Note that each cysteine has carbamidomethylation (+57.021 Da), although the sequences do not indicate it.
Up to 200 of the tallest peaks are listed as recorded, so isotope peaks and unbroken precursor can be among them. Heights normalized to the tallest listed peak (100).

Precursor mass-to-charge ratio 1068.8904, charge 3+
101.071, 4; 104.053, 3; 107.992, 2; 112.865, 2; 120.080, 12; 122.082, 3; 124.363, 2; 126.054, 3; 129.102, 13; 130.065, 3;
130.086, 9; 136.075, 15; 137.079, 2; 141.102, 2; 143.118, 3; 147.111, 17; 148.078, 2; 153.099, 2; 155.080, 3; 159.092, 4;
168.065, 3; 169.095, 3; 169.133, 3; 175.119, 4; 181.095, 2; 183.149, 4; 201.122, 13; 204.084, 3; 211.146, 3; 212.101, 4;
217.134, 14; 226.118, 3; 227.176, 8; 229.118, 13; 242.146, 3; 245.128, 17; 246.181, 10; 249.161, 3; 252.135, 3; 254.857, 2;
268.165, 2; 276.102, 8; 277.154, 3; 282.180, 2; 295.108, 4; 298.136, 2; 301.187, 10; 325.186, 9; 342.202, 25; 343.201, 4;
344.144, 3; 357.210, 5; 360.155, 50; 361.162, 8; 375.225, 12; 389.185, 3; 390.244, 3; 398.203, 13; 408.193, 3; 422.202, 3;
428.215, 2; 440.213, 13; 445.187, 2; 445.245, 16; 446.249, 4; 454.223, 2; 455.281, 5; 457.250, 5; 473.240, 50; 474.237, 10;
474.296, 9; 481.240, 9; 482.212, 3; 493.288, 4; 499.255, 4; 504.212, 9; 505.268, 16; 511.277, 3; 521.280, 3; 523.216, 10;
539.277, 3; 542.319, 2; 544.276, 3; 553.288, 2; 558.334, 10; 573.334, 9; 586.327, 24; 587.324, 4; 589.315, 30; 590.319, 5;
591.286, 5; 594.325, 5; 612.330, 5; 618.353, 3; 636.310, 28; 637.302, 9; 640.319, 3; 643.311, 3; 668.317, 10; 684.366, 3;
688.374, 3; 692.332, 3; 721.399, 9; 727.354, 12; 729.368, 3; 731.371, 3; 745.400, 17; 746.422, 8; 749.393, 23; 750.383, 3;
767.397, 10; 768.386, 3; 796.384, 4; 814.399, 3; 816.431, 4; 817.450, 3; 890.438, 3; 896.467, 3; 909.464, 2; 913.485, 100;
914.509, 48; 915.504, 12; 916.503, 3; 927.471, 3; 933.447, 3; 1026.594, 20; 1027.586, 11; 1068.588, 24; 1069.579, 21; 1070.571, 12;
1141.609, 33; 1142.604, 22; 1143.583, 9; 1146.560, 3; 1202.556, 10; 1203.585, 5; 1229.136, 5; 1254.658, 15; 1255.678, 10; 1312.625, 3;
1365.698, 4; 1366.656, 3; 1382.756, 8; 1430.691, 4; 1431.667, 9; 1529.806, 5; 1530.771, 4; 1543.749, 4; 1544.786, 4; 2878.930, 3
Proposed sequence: MIDILYPTAQTIDSLM(+15.99)QLDLPAGVDVEVK [99%]
Modifications: oxidation on M16
Chemical formula: C142H234N32O47S2
Calculated monoisotopic mass: 3203.6346 Da
Matched intensity: 57%
Backbone bonds with an ion: 19 of 28
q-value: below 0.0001
Residues the ladder does not order: M1-I2, P7-Q10, T11-L15, Q17-L18
Labelled peaks:
immonium Q 101.071
immonium M 104.053
y1-H2O 129.102
y1-NH3 130.086
immonium Y 136.075
immonium Y M+1 137.079
PA-CO internal 141.102
y1 147.111
PA internal 169.095
SL internal 201.122
a2 217.134
PAG internal 226.118
IL internal 227.176
ID internal 229.118
b2 245.128
y2 246.181
LY-CO internal 249.161
M(+15.99)Q internal 276.102
LY internal 277.154
LPA internal 282.180
PAGV internal 325.186
IDI internal 342.202
DVE internal 344.144
y3-H2O 357.210
b3 360.155
b3 M+1 361.162
y3 375.225
LM(+15.99)Q internal 389.185
PTAQ internal 398.203
PAGVD internal 440.213
a4 445.245
a4 M+1 446.249
IDIL internal 455.281
y9 2+ 457.250
b4 473.240
y4 474.296
M(+15.99)QLD internal 504.212
DILY internal 505.268
PAGVDV internal 539.277
b5 586.327
y5 589.315
y5 M+1 590.319
PTAQTI internal 612.330
y6 688.374
b6-H2O 731.371
y7 745.400
b6 749.393
y8 816.431
y9-NH3 896.467
y9 913.485
y10 1026.594
y11 1141.609
y11 M+1 1142.604
b10 1146.560
y13-NH3 1365.698
y13 1382.756
y14 1529.806
b14-H2O 1544.786

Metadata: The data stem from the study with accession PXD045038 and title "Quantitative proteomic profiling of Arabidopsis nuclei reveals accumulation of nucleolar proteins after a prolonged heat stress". Sample source (organism): Arabidopsis thaliana. Enzyme used for proteolysis: trypsin. Recorded on Q Exactive Plus.